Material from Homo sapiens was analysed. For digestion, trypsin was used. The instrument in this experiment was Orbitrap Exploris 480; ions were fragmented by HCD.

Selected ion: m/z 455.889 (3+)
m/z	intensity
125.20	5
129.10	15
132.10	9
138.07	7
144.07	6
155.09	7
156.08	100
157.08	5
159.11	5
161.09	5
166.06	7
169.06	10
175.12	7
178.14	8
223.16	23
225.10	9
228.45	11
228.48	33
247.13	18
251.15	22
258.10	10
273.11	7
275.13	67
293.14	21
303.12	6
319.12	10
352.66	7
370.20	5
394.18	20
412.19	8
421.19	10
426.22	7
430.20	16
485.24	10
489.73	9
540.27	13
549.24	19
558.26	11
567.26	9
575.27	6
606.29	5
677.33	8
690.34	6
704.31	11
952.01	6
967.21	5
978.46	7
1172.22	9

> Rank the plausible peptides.
HLHSVDHNHNR, 0.99

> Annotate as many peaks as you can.
m/z 175.12: y1
m/z 223.16: a2
m/z 251.15: b2
m/z 370.20: b3-18
m/z 426.22: y3
m/z 489.73: y8^2+
m/z 540.27: y4
m/z 558.26: y9^2+
m/z 606.29: y10-17^2+
m/z 677.33: y5
m/z 978.46: y8

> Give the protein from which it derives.
A-kinase anchor protein 8 (AKAP8, O43823), residues 498 to 508.

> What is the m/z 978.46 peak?
Identity of m/z 978.46: y8 - the last 8 residues (SVDHNHNR), charge 1+.

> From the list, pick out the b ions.
b2.

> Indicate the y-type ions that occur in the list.
y1, y3, y4, y5, y8 and y9.